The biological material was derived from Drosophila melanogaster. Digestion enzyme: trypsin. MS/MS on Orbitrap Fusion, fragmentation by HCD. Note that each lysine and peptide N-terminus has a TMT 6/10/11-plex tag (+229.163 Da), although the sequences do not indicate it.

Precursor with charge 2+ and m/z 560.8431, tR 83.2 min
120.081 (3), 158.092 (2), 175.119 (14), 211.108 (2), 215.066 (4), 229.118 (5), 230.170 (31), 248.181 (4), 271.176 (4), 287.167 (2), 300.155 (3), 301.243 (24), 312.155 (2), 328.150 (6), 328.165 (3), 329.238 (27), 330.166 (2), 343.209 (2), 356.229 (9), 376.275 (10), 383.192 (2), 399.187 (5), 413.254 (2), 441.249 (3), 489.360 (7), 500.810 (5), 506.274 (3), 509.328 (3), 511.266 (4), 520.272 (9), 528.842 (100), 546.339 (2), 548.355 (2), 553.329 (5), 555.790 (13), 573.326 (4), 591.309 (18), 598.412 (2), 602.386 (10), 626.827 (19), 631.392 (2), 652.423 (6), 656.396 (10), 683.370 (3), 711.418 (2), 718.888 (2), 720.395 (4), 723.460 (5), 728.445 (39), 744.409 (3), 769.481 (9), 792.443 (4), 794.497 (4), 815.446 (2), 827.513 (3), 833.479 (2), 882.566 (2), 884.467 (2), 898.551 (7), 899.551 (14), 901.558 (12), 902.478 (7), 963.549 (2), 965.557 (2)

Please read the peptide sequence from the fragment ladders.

The precursor sits at m/z 560.8431 with charge 2+, so the neutral mass is 1119.672 Da.

In the y series, reading runs from the C-terminus and begins at water plus a proton (19.018):
y1 175.119: +156.101 = R
y(n) 548.355: +373.236 = an unresolved gap
y(n) 792.443: +244.088 = a mass that would fit D + E, or M(+15.99) + P
Last y -> MH+ (whole peptide): 328.24 = V with the terminal +229.16

Reading from the N-terminal end, the b series starts at a proton (1.007):
b1 329.238: +328.231 = V with the terminal +229.16
b3 573.326: +244.088 = a mass that would fit D + E, or M(+15.99) + P
b4 720.395: +147.069 = F
b5 833.479: +113.084 = L/I
Subtract the last b ion from the whole peptide (MH+, less water): 269.19 = a mass that would fit L/I + R

The complement of y 175.119 lies 113.09 from b 833.479: L/I

So far the sequence reads V<244.088>FLLR, with masses in place of the unread parts. Leu and Ile weigh the same, so both are written L.

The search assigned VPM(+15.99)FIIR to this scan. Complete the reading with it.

244.088 = PM(+15.99) (calculated 244.088)
Calculated mass 1119.668 Da; observed 1119.672 Da.

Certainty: 0.99
Fragment ions: parent-CH4SO(2+) = 528.84, y6-CH4SO = 728.45, tag ion = 230.17, b1 = 329.24, a1 = 301.24, y1 = 175.12, b4-CH4SO = 656.40, b5-CH4SO = 769.48, b4 = 720.40, y6 = 792.44, b3 = 573.33, y2-NH3 = 271.18, b3-CH4SO = 509.33, Imm-F = 120.08, y4 = 548.36, b6-CH4SO = 882.57, y5-CH4SO = 631.39, y1-NH3 = 158.09, b5 = 833.48